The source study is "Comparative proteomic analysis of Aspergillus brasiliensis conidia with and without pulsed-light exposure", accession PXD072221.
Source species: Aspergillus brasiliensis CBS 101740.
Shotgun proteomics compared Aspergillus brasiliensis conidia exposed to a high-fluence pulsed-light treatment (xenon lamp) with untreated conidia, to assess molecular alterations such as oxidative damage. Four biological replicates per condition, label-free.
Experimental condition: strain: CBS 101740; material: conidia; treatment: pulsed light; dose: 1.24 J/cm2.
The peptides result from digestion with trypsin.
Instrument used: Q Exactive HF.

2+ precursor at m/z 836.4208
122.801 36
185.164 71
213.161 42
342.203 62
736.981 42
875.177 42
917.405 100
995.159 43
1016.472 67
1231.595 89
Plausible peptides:
* LVEVSQVDANGQEQR (fairly confident, 90%)
PTMs: none
Elemental formula: C68H114N22O27
Precursor error: +2.8 ppm
Bond coverage: 4 of 14
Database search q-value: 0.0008
From protein: EF-hand domain-containing protein (ASPBRDRAFT_167786, A0A1L9V2R1)
Residues: 246-260
Taxon: Aspergillus brasiliensis
Precursor neutral mass: 1670.827 Da
Ion assignments: 185.16 a2, 213.16 b2, 342.20 b3, 917.41 y8, 1016.47 y9